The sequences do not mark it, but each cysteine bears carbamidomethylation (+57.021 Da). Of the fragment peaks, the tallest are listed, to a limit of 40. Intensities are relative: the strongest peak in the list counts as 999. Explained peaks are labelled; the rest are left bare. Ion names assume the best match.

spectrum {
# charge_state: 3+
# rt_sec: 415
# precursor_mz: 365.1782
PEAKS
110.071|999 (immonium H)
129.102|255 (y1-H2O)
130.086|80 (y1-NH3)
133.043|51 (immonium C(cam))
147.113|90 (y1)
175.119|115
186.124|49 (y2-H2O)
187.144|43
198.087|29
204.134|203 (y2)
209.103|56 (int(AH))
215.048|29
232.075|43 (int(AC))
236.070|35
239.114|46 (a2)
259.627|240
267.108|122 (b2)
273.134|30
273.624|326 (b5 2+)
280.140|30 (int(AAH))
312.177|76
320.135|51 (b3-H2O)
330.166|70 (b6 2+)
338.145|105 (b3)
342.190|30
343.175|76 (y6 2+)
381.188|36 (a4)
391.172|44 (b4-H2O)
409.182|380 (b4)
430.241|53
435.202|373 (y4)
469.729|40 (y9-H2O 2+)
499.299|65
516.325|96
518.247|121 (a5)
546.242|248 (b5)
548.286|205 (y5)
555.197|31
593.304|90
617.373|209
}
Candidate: HEAAHIACGK [0.99]
Modified residues: only the fixed ones; Calculated mass: 1092.5135 Da; Precursor error: -0.6 ppm; Matched intensity: 78%; Cleavages seen: 7 of 9; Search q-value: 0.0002; Protein's organism: Phaffia rhodozyma; Measured neutral mass: 1092.513 Da

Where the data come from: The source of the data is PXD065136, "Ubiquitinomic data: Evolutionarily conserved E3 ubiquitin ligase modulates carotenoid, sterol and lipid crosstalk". Source organism: Phaffia rhodozyma. Sample details: strain: CBS 6938; material: cells; time: 12 h culture; extract: K-ε-GG ubiquitin remnant peptide enrichment. The protease here was trypsin. Fragmentation by HCD; spectra measured on Q Exactive HF-X.